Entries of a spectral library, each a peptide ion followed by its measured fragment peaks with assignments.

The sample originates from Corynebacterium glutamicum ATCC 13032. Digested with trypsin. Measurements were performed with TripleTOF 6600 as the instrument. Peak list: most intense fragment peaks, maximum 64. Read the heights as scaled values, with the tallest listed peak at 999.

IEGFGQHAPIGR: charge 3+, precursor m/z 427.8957
101.075	263	?
112.106	210	?
120.083	849	F immonium
124.063	211	?
129.101	315	?
136.062	263	?
141.070	210	?
155.088	239	?
169.063	210	?
173.130	316	?
175.120	637	y1
177.101	263	?
183.144	315	?
185.148	315	?
209.089	309	?
212.181	210	?
215.133	315	?
217.097	225	?
226.120	263	?
251.105	204	?
253.111	205	?
273.147	204	?
286.882	239	?
301.162	358	?
332.841	210	?
348.188	230	?
355.837	526	?
368.279	315	?
377.233	204	?
382.197	336	?
397.194	205	?
400.239	271	?
410.294	631	?
414.230	211	?
425.267	204	?
425.283	218	?
442.277	736	y4
463.288	204	?
513.317	999	y5
522.216	119	?
531.294	210	?
538.354	165	?
553.317	158	?
563.222	218	?
567.206	291	?
591.372	105	?
592.229	105	?
634.319	119	?
641.320	264	?
644.358	105	?
650.376	526	y6
677.401	277	?
678.327	105	?
679.356	204	?
727.417	159	?
738.410	119	?
756.475	158	?
760.410	151	?
778.437	165	y7
801.382	106	?
818.434	151	y8-NH3
829.474	92	?
835.464	92	y8
883.463	159	?
Probability correct: 99%

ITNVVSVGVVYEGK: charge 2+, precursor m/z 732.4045
129.107	450	?
130.082	240	?
136.077	434	Y immonium
138.091	279	?
157.115	435	?
159.095	514	?
169.108	245	?
186.125	679	y2-H2O
187.095	331	?
195.118	239	?
197.128	325	b2-H2O
202.119	239	?
204.137	479	y2
215.136	290	b2
216.104	320	?
228.138	250	?
235.133	354	?
244.131	485	internal-SVG
255.154	519	?
256.160	544	?
263.139	234	?
298.178	331	?
311.176	718	b3-H2O
313.173	246	?
315.188	918	?
320.164	267	?
325.181	319	?
327.650	165	?
333.178	330	y3
340.157	250	?
343.194	320	?
345.194	320	?
361.210	216	?
383.247	195	?
385.222	235	?
389.133	182	?
408.789	166	?
414.242	212	?
417.202	250	?
419.194	181	?
424.260	200	?
432.219	240	?
453.258	246	?
485.749	200	?
486.765	559	?
493.273	250	?
496.246	999	y4
535.336	234	?
539.323	285	?
542.279	225	?
595.315	570	y5
603.293	195	?
624.259	250	?
657.354	319	?
706.385	216	?
751.405	439	y7
764.413	200	?
783.440	200	?
851.419	341	?
920.363	200	?
935.455	207	?
937.489	252	y9
1005.554	168	?
1115.510	167	?
Probability correct: 99%